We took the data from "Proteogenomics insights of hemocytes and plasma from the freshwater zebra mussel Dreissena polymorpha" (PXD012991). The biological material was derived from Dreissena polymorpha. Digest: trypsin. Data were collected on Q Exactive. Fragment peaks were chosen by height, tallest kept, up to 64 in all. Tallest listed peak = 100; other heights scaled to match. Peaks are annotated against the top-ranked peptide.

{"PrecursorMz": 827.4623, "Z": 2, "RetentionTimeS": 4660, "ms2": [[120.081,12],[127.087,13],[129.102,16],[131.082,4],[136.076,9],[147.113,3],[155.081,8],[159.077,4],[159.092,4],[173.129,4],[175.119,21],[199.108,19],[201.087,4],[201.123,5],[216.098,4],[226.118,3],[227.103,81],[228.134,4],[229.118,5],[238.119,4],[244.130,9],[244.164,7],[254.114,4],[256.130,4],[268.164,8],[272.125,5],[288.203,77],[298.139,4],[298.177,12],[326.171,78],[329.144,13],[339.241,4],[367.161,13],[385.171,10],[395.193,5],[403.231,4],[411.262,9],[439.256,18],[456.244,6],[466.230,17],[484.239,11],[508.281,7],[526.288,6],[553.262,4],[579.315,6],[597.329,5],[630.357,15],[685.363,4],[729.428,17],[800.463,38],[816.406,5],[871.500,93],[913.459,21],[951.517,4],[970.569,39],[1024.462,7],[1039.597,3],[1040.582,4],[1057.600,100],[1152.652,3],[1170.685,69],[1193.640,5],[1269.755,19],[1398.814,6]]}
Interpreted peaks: 175.119 y1, 288.203 y2, 403.231 y3, 630.357 y5, 729.428 y6, 800.463 y7, 871.500 y8, 970.569 y9, 1057.600 y10, 1170.685 y11, 1269.755 y12, 159.077 b2, 256.130 b3, 385.171 b4, 484.239 b5, 597.329 b6, 1039.597 y10-H2O, 1040.582 y10-NH3, 238.119 b3-H2O, 367.161 b4-H2O, 466.230 b5-H2O, 579.315 b6-H2O, 131.082 a2, 228.134 a3, 456.244 a5, 173.129 internal LS-CO, 199.108 internal PE-CO, 201.123 internal LS, 227.103 internal PE, 229.118 internal EV, 298.139 internal APE, 326.171 internal PEV, 439.256 internal PEVL, 526.288 internal PEVLS
Assignment: SAPEVLSVAAVNLDIR (0.99)
Mods: none
Molecular formula: C72H124N20O24
Monoisotopic mass: 1652.9097 Da
Precursor error: +0.2 ppm
Intensity explained: 79%
Bond coverage: 13 of 15
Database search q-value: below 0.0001
Precursor neutral mass: 1652.910 Da